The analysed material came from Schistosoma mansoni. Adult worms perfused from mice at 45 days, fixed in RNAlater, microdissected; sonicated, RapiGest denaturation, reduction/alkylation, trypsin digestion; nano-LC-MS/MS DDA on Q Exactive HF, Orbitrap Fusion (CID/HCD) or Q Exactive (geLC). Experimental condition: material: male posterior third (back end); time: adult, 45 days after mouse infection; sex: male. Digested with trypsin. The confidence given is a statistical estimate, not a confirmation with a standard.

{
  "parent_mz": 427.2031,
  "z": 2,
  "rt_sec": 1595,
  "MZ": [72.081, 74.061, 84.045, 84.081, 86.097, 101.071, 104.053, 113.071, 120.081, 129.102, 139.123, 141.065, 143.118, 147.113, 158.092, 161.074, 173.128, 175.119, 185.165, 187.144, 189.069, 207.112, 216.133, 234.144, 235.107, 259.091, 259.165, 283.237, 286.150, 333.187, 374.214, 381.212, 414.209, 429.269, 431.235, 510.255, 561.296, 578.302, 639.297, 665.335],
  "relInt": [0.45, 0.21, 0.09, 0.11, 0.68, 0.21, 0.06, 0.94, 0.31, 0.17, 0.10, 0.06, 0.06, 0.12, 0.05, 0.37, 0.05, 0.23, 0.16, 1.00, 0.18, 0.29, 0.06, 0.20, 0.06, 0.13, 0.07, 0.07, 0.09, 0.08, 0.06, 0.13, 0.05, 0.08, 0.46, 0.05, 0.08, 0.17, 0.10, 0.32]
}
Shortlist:
1) GMSFGAQR, 99%
Theoretical neutral mass: 852.3912 Da; Precursor mass error: +0.5 ppm; Explained intensity: 32%; Bond coverage: 5 of 7; Observed mass: 852.392 Da; Residues whose order the peaks leave open: G1-M2, A6-Q7
Marked peaks:
| m/z | ion |
|---|---|
| 84.045 | immonium Q-NH3 |
| 101.071 | immonium Q |
| 104.053 | immonium M |
| 120.081 | immonium F |
| 158.092 | y1-NH3 |
| 161.074 | a2 |
| 175.119 | y1 |
| 189.069 | b2 |
| 286.150 | y2-NH3 |
| 374.214 | y3 |
| 414.209 | y4-NH3 |
| 431.235 | y4 |
| 578.302 | y5 |
| 665.335 | y6 |